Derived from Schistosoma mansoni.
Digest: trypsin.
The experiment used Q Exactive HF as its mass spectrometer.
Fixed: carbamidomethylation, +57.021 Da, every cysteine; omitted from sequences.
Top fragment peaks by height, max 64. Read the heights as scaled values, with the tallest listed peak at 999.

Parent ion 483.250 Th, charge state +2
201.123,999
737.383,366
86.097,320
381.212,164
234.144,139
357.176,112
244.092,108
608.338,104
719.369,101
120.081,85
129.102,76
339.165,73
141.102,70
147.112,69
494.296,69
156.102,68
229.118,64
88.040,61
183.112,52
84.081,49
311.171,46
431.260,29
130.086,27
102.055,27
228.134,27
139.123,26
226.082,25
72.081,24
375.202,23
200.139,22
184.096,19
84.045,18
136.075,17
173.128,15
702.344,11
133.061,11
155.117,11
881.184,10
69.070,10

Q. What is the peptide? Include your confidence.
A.
1. DIENLFSK | 99%

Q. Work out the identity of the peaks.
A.
imm(E-H2O): 84.045
imm(K-NH3): 84.081
imm(L/I): 86.097
a1: 88.040
imm(E): 102.055
imm(F): 120.081
y1-H2O: 129.102
y1-NH3: 130.086
y1: 147.112
int. NL-CO: 200.139
a2: 201.123
int. EN-H2O: 226.082
int. NL: 228.134
b2: 229.118
y2: 234.144
int. EN: 244.092
int. IEN-H2O: 339.165
int. IEN: 357.176
int. NLF: 375.202
y3: 381.212
y4: 494.296
y5: 608.338
y6-H2O: 719.369
y6: 737.383

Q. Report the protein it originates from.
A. Arginine/serine-rich splicing factor, putative (A0A5K4F676), residues 21 to 28.

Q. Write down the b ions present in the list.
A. b2.